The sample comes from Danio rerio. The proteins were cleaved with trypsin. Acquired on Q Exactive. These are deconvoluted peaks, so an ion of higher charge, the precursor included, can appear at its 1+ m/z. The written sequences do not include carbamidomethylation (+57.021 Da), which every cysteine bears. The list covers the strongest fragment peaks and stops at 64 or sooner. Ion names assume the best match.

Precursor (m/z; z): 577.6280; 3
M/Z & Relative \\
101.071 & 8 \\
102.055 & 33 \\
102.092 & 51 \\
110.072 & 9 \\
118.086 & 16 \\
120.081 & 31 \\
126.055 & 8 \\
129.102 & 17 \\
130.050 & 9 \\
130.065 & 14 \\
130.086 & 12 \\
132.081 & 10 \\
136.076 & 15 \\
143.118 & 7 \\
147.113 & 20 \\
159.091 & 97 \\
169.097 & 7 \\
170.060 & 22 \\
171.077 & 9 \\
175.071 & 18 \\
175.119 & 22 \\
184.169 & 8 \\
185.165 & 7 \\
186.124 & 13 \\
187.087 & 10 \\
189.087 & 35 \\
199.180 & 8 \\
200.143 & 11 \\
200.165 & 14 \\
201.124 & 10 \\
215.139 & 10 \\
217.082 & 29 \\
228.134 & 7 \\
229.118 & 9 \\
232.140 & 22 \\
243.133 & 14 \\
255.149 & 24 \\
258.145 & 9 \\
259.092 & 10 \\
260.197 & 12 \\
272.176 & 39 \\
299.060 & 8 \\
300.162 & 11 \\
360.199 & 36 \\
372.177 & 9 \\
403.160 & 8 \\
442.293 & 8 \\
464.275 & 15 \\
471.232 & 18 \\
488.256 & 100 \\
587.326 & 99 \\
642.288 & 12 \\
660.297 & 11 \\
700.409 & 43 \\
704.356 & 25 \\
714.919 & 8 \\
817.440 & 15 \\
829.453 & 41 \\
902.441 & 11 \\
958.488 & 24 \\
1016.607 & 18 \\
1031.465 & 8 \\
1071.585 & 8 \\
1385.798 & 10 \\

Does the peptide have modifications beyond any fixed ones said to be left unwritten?
Modifications to report: none.

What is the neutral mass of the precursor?
Taking the proton mass 1.00728 off the m/z and then multiplying by 3 gives 1729.862 Da.

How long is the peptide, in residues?
It has 15 residues.

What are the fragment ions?
175.119 is y1 +R, 232.140 is y2 +G, 360.199 is y3 +Q, 488.256 is y4 +Q, 587.326 is y5 +V, 700.409 is y6 +L, 829.453 is y7 +E, 958.488 is y8 +E, 1071.585 is y9 +L, 217.082 is b2 +SE, 403.160 is b3 +W, 660.297 is b6 +SGL, 1031.465 is b9 +LEE, 471.232 is y4-NH3, 642.288 is b6-H2O, 189.087 is a2, 215.139 is int LE-CO, 228.134 is int VQ, 243.133 is int LE, 258.145 is int SGL, 259.092 is int EE, 372.177 is int LEE, 101.071 is immonium Q, 102.055 is immonium E, 159.091 is immonium W

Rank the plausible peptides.
SEWSGLLEELVQQGR
How sure: 99%

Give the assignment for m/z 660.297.
The ion b6 gives the peak at m/z 660.297; it corresponds to the first 6 residues (SEWSGL), charge 1+.

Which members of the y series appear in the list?
y1, y2, y3, y4, y5, y6, y7, y8 and y9.

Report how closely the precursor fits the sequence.
-0.8 ppm, based on a calculated m/z of 577.6284.

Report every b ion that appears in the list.
b2, b3, b6 and b9.